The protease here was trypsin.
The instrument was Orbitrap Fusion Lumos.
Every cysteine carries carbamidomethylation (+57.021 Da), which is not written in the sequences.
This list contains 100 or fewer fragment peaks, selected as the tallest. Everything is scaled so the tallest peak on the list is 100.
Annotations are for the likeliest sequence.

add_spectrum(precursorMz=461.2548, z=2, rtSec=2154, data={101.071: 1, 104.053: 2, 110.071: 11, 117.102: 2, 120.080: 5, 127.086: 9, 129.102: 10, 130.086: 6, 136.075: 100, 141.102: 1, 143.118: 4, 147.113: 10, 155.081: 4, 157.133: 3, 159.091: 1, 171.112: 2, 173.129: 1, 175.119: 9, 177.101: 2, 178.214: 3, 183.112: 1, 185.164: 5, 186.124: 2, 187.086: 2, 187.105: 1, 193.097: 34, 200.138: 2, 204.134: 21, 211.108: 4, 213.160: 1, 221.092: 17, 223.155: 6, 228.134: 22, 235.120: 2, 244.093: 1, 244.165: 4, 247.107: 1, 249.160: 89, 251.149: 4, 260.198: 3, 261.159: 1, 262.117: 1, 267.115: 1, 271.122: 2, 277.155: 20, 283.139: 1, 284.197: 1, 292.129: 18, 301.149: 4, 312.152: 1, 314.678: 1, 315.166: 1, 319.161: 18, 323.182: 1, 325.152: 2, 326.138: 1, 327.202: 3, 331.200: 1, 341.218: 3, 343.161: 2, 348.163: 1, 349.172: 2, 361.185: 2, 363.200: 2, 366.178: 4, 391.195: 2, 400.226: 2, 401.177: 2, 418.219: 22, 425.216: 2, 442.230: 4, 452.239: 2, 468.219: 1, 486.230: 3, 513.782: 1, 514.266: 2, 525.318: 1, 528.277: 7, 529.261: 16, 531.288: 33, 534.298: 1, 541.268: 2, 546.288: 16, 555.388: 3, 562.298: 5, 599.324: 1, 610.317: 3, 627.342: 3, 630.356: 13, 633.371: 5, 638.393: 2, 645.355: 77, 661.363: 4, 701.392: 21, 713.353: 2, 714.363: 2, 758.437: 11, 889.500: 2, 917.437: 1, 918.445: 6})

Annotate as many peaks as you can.
147.113	y1
204.134	y2
319.161	y3
546.288	y5
645.355	y6
323.182	y6++
758.437	y7
277.155	b2
129.102	y1-H2O
130.086	y1-NH3
186.124	y2-H2O
187.105	y2-NH3
301.149	y3-H2O
528.277	y5-H2O
529.261	y5-NH3
627.342	y6-H2O
249.160	a2
185.164	internal IV-CO
200.138	internal VQ-CO
213.160	internal IV
228.134	internal VQ
327.202	internal VQV
341.218	internal IVQ
343.161	internal QVD
442.230	internal VQVD
101.071	immonium Q
136.075	immonium Y

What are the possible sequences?
YIVQVDGK
Probability: 99%

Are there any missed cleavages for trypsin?
It has none.

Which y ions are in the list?
y1, y2, y3, y5, y6 and y7.

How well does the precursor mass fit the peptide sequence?
The deviation from the calculated m/z of 461.2556 is -1.8 ppm.

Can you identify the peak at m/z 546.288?
Assignment for m/z 546.288: y5, i.e. the last 5 residues (QVDGK), charge 1+.